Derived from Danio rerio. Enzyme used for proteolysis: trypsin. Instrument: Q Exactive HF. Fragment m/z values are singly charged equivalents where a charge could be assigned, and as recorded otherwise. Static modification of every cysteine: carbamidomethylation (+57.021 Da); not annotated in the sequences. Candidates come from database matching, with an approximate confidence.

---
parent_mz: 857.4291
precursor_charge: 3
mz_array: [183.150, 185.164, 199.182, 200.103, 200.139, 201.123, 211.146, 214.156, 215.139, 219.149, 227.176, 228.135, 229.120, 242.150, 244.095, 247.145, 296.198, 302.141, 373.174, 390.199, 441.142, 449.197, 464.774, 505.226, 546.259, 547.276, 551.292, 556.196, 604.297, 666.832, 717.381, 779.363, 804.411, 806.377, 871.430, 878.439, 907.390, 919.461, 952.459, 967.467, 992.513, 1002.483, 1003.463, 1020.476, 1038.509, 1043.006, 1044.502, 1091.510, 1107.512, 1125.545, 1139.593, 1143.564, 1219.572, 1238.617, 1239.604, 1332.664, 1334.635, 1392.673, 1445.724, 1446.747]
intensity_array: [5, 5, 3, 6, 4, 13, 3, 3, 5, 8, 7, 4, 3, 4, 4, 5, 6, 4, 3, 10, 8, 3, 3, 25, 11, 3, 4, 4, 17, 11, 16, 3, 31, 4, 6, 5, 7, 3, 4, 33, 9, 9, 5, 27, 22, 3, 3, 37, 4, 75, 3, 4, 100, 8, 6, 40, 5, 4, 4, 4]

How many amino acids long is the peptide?
23 residues long.

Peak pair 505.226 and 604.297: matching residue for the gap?
A residue mass of 99.068, that of valine (V), matches the observed gap of 99.071.

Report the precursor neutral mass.
In daltons, 2569.265, from (m/z − 1.00728) × 3.

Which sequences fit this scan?
[-17.0265]-QNTNDIHTLAQLISAYSLVDQDK, confident, 99%

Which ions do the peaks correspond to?
internal-LI-CO: 199.182
internal-AQ: 200.103
internal-IS: 201.123
internal-QL-CO: 214.156
internal-TL: 215.139
internal-LI: 227.176
internal-DI: 229.120
internal-QL: 242.150
internal-DQ: 244.095
y3-NH3: 373.174
y3: 390.199
y4: 505.226
b10^2: 546.259
b5: 556.196
y5: 604.297
b12^2: 666.832
y6: 717.381
y7: 804.411
b8: 907.390
y8: 967.467
b9-NH3: 1003.463
b9: 1020.476
y9: 1038.509
b10: 1091.510
y10: 1125.545
b11: 1219.572
y11: 1238.617
b12: 1332.664
b13: 1445.724